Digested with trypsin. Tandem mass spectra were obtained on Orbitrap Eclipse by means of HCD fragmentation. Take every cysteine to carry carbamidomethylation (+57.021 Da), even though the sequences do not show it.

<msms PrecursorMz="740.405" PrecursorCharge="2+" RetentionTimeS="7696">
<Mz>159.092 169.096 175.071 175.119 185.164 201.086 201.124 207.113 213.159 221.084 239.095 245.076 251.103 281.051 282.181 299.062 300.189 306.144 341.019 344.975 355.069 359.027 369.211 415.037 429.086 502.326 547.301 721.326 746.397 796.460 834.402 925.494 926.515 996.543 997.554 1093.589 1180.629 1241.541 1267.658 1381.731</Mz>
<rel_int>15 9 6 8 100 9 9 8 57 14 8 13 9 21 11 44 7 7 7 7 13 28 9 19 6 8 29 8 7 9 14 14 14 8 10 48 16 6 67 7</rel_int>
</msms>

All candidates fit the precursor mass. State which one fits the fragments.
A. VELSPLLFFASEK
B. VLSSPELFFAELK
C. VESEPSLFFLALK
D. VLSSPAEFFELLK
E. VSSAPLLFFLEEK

The answer is D, VLSSPAEFFELLK. Matches (b and y ions) = 0 for A, 7 for B, 0 for C, 10 for D and 1 for E.

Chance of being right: 99%
Peak annotations:
185.164 a2
1267.658 y11
213.159 b2
1093.589 y9
547.301 y9^2
1180.629 y10
925.494 y7
282.181 b3-H2O
201.124 int(LS)
201.086 int(AE)
796.460 y6
169.096 int(PA)
369.211 b4-H2O
502.326 y4
996.543 y8
300.189 b3
175.071 int(SS)